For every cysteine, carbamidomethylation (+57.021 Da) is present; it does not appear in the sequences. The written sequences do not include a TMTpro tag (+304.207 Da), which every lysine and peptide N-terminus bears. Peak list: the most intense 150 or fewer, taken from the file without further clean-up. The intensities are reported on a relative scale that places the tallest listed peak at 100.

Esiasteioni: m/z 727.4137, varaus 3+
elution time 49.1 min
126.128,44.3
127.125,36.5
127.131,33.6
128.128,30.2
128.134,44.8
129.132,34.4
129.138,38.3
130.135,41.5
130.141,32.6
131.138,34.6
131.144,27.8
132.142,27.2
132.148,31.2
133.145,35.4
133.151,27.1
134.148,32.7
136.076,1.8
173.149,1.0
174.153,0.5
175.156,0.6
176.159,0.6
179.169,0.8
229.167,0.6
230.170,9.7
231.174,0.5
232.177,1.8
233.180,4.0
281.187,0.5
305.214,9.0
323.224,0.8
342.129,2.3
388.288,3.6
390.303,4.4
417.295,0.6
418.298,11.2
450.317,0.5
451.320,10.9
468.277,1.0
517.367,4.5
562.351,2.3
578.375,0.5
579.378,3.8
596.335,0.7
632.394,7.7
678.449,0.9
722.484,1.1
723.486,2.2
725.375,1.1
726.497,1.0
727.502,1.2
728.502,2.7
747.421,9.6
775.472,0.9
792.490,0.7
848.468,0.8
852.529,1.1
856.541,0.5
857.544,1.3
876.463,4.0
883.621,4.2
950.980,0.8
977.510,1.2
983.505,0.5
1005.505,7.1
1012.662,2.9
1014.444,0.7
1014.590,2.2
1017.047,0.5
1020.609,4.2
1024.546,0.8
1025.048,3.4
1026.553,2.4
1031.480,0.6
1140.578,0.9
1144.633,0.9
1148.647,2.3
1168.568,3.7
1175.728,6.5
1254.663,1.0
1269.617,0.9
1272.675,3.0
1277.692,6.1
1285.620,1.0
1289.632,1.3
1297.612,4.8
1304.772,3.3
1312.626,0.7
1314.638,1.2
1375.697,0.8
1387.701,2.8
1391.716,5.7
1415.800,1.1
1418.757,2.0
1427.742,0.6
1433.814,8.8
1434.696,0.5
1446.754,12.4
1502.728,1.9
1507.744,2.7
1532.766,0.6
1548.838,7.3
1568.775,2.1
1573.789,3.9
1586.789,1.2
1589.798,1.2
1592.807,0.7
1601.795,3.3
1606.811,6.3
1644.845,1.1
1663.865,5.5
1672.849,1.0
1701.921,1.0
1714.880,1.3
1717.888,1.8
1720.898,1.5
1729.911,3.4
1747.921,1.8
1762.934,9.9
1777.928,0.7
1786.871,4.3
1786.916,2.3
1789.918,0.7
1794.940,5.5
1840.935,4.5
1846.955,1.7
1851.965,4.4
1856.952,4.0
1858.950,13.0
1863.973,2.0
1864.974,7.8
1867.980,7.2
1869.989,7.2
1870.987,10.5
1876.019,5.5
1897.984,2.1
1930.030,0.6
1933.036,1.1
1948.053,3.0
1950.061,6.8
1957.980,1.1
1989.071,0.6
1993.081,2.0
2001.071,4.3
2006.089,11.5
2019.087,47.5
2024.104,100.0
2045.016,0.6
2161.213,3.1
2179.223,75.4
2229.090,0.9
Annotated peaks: 128.13 [reporter ion] | 126.13 [reporter ion] | 130.14 [reporter ion] | 129.14 [reporter ion] | 127.13 [reporter ion] | 133.15 [reporter ion] | 131.14 [reporter ion] | 129.13 [reporter ion] | 127.13 [reporter ion] | 134.15 [reporter ion] | 130.14 [reporter ion] | 132.15 [reporter ion] | 128.13 [reporter ion] | 131.14 [reporter ion] | 132.14 [reporter ion] | 133.15 [reporter ion] | 418.30 [b1] | 451.32 [y1] | 1762.93 [y9] | 747.42 [b4] | 305.21 [intact tag] | 1433.81 [y6] | 632.39 [b3] | 1548.84 [y7] | 1005.51 [b6] | 1175.73 [y4] | 1663.87 [y8] | 1297.61 [b8] | 517.37 [b2] | 390.30 [a1] | 883.62 [y2] | 876.46 [b5] | 1168.57 [b7] | 1729.91 [b9] | 1304.77 [y5] | 1012.66 [y3] | 136.08 [immonium Y] | 977.51 [a6] | 1415.80 [y6-H2O] | 1701.92 [a9] | 1269.62 [a8] | 1140.58 [a7] | 848.47 [a5]
Suggested sequence: IVDDEEYEKK
Probability: 99%
PTMs: only the fixed ones | Calculated mass: 2179.2194 Da | Error: -0.1 ppm | Share of listed intensity explained: 59% | Bonds covered: 9 of 9 | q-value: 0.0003 | Protein: Sodium/calcium exchanger 2 (Slc8a2, P48768) | Location: 595-604 | Stretches of unproven order: none

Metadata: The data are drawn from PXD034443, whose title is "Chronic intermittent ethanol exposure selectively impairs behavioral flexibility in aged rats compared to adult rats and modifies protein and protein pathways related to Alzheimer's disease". Derived from Rattus norvegicus. Conditions of this sample: material: hippocampus; time: young adult (8 weeks old at start); tmt mix: ethanol gavage and water gavage rats; fraction: 20. The digesting enzyme was trypsin. The data come from Q Exactive HF.